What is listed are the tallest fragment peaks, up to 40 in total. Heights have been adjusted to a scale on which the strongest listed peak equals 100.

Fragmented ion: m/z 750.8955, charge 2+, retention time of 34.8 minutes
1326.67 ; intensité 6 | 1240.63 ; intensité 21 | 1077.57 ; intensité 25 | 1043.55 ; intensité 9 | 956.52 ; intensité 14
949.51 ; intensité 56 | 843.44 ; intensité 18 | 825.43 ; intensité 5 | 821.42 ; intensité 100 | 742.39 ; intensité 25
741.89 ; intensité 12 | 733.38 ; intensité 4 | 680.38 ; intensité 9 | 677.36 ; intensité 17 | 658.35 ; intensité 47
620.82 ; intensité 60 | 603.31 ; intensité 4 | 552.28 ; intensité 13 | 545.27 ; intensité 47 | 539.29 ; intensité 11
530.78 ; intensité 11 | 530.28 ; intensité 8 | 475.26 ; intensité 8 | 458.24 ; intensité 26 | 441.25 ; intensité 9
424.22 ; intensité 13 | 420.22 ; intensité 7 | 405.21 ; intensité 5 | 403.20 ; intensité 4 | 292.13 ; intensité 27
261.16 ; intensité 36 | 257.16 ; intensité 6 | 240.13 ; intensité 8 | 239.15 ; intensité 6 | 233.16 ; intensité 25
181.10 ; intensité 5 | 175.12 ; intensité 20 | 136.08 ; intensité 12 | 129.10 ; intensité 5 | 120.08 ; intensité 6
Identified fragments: {"y1": 175.12, "y4": 458.24, "y5": 545.27, "y6": 658.35, "y7": 821.42, "y8": 949.51, "y8^2": 475.26, "y9": 1077.57, "y9^2": 539.29, "y10": 1240.63, "y10^2": 620.82, "y11^2": 677.36, "b2": 261.16, "b3": 424.22, "b4": 552.28, "b5": 680.38, "b6": 843.44, "b7": 956.52, "b8": 1043.55, "b11": 1326.67, "y9-18^2": 530.28, "y9-17^2": 530.78, "b6-18": 825.43, "a2": 233.16, "parent-18^2": 741.89, "parent-17^2": 742.39, "QK internal": 257.16, "YQ internal": 292.13, "LYQ internal": 405.21, "YQK internal": 420.22, "immonium F": 120.08, "immonium Y": 136.08}
Peptide: FLYQKYLSPADR - 99%
Theoretical neutral mass: 1499.7773 Da; Backbone bonds with an ion: 9 of 11; Observed mass: 1499.776 Da; Stretches of unproven order: P9-D11

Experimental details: Conditions of this sample: run type: standard. MS/MS fragmentation: HCD. Origin: chemical peptide synthesis.